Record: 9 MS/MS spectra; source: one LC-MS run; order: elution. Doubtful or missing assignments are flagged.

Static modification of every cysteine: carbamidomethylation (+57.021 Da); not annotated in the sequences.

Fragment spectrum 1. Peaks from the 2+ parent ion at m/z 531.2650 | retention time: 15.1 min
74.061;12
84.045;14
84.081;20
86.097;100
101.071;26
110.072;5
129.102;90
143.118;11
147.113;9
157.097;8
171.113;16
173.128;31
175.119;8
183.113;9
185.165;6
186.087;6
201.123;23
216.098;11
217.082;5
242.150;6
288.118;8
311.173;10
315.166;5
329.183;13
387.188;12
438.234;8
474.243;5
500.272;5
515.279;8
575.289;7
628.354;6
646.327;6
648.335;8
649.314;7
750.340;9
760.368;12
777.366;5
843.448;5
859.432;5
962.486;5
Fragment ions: y1+ +R 175.119, y5+ 646.327, b3+ +TIN 329.183, b3-H2O+ 311.173, a1+ 74.061, int. INS 315.166, immonium E-H2O 84.045, immonium L/I 86.097
Rank 1: TINSENVER (confidence 0.30)

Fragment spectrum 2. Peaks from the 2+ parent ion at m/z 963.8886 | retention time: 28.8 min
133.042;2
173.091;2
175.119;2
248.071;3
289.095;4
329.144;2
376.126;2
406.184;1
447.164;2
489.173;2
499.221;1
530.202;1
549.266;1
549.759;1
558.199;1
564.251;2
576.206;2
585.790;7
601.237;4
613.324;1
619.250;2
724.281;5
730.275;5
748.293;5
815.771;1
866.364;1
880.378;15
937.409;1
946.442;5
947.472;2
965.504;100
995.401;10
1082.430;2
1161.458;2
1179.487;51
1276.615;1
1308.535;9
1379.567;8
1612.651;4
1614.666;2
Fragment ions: y1+ +R 175.119, y3+ +CA 406.184, y5+ +GT 564.251, y6+ +C 724.281, y8+ +GV 880.378, y9+ +N[Deamidated] 995.401, y10+ +S 1082.430, y11+ +P 1179.487, y12+ +E 1308.535, y13+ +A 1379.567, b2+ +TA 173.091, b6+ 619.250, b7+ +E 748.293, b5-H2O+ 530.202, b6-H2O+ 601.237, b7-H2O+ 730.275, int. SC 248.071, int. CQ 289.095, int. QAE 329.144, int. SCQ 376.126, int. ASCQ 447.164, int. CQAE 489.173, immonium C(cam) 133.042
Rank 1: TASCQAEPSN[Deamidated]GVCGTCAR (confidence 0.99)
Bond coverage: 11 of 17
Species: Giardia intestinalis

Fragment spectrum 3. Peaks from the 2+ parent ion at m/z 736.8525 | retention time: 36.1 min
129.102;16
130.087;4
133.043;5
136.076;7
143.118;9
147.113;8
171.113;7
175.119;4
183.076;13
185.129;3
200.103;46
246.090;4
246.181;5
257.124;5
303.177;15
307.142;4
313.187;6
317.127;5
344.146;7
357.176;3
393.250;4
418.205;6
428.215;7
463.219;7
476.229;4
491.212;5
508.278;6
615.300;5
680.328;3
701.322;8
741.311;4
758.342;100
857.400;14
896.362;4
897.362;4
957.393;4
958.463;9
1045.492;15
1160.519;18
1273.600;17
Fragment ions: nothing assigned
Rank 1: unknown

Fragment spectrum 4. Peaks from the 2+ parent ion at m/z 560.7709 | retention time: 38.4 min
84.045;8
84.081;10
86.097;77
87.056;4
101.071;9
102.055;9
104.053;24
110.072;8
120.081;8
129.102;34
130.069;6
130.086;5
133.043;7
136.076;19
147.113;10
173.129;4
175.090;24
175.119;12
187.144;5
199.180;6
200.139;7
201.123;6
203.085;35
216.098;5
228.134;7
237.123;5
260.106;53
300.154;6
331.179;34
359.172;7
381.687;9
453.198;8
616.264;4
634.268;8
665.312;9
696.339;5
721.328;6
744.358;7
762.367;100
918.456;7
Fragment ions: y1+ +K 147.113, y5+ 665.312, y6+ +P 762.367, y6++ 381.687, y8+ +GV 918.456, b2+ +MA 203.085, b3+ +G 260.106, b4+ +V 359.172, y1-H2O+ 129.102, y1-NH3+ 130.086, y6-H2O+ 744.358, a2+ 175.090, a4+ 331.179, int. AGV 228.134, int. PPEE 453.198, int. PPEEY 616.264, immonium E-H2O 84.045, immonium K-NH3 84.081, immonium E 102.055, immonium M 104.053, immonium Y 136.076
Rank 1: MAGVPPEEYK (confidence 0.99)
Bond coverage: 5 of 9

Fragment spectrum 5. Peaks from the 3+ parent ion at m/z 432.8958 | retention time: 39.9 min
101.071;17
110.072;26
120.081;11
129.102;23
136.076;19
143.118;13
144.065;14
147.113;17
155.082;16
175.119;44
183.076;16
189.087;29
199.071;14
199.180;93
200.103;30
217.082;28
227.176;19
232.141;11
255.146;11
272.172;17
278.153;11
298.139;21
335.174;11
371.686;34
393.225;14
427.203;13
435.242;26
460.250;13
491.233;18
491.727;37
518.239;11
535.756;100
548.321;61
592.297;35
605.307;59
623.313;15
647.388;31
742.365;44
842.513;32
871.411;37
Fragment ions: y1+ +R 175.119, y5+ 605.307, y6+ +H 742.365, y6++ 371.686, y7+ +E 871.411, y9++ +AQ 535.756, y10++ +L 592.297, b2+ +LL 227.176, y7-H2O++ 427.203, y8-H2O++ 491.233, y8-NH3++ 491.727, a2+ 199.180, int. AQ 200.103, immonium Q 101.071, immonium H 110.072
Rank 1: LLAQEHGLMER (confidence 0.99)
Bond coverage: 6 of 10
Species: Giardia intestinalis

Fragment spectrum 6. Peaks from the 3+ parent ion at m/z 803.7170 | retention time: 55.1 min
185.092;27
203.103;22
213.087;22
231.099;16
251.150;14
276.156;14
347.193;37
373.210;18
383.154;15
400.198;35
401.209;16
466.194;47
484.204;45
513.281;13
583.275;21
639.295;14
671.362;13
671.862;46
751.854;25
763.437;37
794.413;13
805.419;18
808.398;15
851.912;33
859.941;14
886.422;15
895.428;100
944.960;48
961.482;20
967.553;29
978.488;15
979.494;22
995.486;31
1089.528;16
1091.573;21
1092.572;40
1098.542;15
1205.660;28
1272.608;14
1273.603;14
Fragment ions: y2+ +EK 276.156, y3+ +A 347.193, y7++ 373.210, y9+ +SE 961.482, y10+ +H 1098.542, y12+ +SS 1272.608, y14++ +TE 751.854, y15++ +L 808.398, y16++ +S 851.912, y17++ +S 895.428, y18++ +V 944.960, y19++ +T 995.486, y21++ +ST 1089.528, b2+ +ET 231.099, y17-H2O++ 886.422, b2-H2O+ 213.087, a2+ 203.103, y12+ isotope 1273.603
Rank 1: ETSTTVSSLTESSHSEDIAVAEK via the M+1 peak (confidence 0.99)
Bond coverage: 13 of 22
Species: Giardia intestinalis

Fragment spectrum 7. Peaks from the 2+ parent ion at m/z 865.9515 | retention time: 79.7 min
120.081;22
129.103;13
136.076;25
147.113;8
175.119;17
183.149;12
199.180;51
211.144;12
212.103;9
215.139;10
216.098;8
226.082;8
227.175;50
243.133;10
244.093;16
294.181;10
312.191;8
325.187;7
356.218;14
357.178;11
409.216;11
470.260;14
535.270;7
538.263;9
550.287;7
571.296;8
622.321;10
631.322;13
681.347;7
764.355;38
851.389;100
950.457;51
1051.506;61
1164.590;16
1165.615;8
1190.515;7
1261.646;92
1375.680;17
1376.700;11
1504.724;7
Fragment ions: y1+ +R 175.119, y3+ +YA 409.216, y4+ +E 538.263, y6+ +PE 764.355, y7+ +S 851.389, y8+ +V 950.457, y9+ +T 1051.506, y10+ +L 1164.590, y11+ +P 1261.646, y11++ 631.322, y12+ +N 1375.680, y13+ +E 1504.724, b2+ +LL 227.175, b3+ +E 356.218, b4+ +N 470.260, y11-H2O++ 622.321, b5-NH3+ 550.287, a2+ 199.180, int. PL-CO 183.149, int. PL 211.144, int. NP 212.103, int. LT 215.139, int. EN-CO 216.098, int. EN-H2O 226.082, int. LE 243.133, int. EN 244.093, int. PLT-H2O 294.181, int. PLT 312.191, int. NPL 325.187, int. LEN 357.178, immonium Y 136.076
Rank 1: LLENPLTVSPEEYAR (confidence 0.99)
Bond coverage: 11 of 14
Species: Giardia intestinalis

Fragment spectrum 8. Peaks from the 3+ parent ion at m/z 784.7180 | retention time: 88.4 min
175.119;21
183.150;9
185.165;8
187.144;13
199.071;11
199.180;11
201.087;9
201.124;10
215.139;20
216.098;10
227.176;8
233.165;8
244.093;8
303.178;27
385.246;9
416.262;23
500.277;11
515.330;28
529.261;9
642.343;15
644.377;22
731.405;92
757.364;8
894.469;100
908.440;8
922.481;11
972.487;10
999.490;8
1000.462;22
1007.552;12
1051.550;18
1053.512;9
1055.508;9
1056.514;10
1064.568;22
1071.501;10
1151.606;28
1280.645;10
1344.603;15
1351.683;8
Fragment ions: y1+ +R 175.119, y2+ +Q 303.178, y3+ +L 416.262, y4+ +V 515.330, y5+ +E 644.377, y6+ +S 731.405, y7+ +Y 894.469, y8+ +L 1007.552, y9+ +G 1064.568, y10+ +S 1151.606, y11+ +E 1280.645, y12+ +A 1351.683, b2+ +IT 215.139, b4+ +GI 385.246, b5+ +D 500.277, b7+ +AA 642.343, b8+ +D 757.364, b10+ +QD 1000.462, b11+ +A 1071.501, b14+ +ESG 1344.603, a2+ 187.144, int. AE 201.087, int. DQ-CO 216.098, int. DQ 244.093
Rank 1: ITGIDAADQDAESGLYSEVLQR via the M+1 peak (confidence 0.99)
Bond coverage: 17 of 21
Species: Giardia intestinalis

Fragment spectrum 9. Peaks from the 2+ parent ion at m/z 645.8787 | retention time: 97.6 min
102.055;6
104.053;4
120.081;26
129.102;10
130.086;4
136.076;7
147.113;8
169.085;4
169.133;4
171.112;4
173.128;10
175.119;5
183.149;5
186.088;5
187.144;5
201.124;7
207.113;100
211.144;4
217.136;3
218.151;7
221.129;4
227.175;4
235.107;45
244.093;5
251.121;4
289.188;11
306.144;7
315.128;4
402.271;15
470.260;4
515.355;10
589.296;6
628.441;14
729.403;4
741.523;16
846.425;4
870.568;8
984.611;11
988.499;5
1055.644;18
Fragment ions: y1+ +K 147.113, y2+ +A 218.151, y3+ +A 289.188, y4+ +L 402.271, y5+ +I 515.355, y6+ +L 628.441, y7+ +L 741.523, y8+ +E 870.568, y9+ +N 984.611, y10+ +A 1055.644, b2+ +SF 235.107, b3+ +A 306.144, y1-H2O+ 129.102, y1-NH3+ 130.086, y2-NH3+ 201.124, a2+ 207.113, int. AN 186.088, int. LL 227.175, int. NE 244.093, int. ANE 315.128, int. NELL 470.260, immonium E 102.055, immonium F 120.081
Rank 1: SFANELLILAAK via the M+1 peak (confidence 0.99)
Bond coverage: 10 of 11
Species: Giardia intestinalis

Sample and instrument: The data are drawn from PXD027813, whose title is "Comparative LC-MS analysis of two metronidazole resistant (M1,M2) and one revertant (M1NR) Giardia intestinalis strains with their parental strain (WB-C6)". organism=Giardia lamblia ATCC 50803. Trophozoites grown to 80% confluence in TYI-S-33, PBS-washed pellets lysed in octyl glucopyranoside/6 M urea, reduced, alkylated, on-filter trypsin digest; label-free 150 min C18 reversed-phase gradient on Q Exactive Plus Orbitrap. Conditions of this sample: material: trophozoite cells; medium: TYI-S-33; strain: WB-C6; genotype: parental, metronidazole sensitive. The digesting enzyme was trypsin. The peptide ions were fragmented by HCD; the mass spectrometer was Q Exactive Plus.